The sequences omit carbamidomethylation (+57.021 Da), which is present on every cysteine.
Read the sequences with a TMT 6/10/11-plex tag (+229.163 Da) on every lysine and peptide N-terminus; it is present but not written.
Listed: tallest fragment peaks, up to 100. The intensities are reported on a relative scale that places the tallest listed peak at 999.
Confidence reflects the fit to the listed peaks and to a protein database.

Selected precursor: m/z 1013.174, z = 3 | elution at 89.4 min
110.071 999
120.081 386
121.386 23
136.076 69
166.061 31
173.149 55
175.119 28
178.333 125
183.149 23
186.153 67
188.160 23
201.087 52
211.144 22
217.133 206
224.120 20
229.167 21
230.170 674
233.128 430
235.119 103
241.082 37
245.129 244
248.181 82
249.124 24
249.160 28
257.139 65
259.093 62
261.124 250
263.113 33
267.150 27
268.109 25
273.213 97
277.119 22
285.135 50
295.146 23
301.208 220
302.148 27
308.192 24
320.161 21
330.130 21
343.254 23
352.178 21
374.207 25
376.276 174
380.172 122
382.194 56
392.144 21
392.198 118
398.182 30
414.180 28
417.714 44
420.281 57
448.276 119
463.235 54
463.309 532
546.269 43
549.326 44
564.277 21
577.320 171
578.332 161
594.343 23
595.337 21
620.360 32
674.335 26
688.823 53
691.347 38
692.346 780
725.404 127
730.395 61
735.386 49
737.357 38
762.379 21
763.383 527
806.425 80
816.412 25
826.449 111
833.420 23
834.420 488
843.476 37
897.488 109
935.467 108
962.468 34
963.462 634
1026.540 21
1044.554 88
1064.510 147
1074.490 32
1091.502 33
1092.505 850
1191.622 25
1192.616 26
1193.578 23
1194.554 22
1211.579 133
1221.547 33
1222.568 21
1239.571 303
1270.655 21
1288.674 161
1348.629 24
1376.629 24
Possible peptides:
1. AFEDAAEEFHPYIPFFATFDSK 0.99
Mods: only the fixed ones
Elemental formula: C140[13C]8H203N27[15N]2O40
Protein: Calsequestrin-1 (CASQ1, P31415)
Protein's organism: Homo sapiens
Neutral mass: 3036.500 Da
Peak labels:
immonium H 110.07
immonium F 120.08
immonium Y 136.08
IP-CO internal 183.15
AE internal 201.09
IP internal 211.14
PF-CO internal 217.13
cleaved tag 230.17
PY-CO internal 233.13
HP internal 235.12
EE-H2O internal 241.08
PF internal 245.13
TF internal 249.12
FH-CO internal 257.14
EE internal 259.09
PY internal 261.12
FF-CO internal 267.15
a1 273.21
FE internal 277.12
FH internal 285.14
FF internal 295.15
b1 301.21
FAT-H2O internal 302.15
FAT internal 320.16
AEE internal 330.13
PYI internal 374.21
y1 376.28
FED internal 392.14
PFF internal 392.20
HPY internal 398.18
EFH internal 414.18
a2 420.28
b2 448.28
PFFA internal 463.24
y2 463.31
a3 549.33
b3 577.32
y3 578.33
b4-H2O 674.34
b10 2+ 688.82
b4 692.35
y4 725.40
a5 735.39
b5 763.38
a6 806.43
b6-H2O 816.41
y5 826.45
b6 834.42
y6 897.49
a7 935.47
b7 963.46
y7-H2O 1026.54
y7 1044.55
a8 1064.51
b8-H2O 1074.49
b8 1092.51
y8 1191.62
y8 isotope 1192.62
a9 1211.58
b9 1239.57
y9 1288.67
b10 1376.63

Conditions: The sample was prepared from Homo sapiens. Experimental condition: material: lower extremity artery. Digestion: trypsin. How were the spectra acquired? On TripleTOF 5600, using HCD.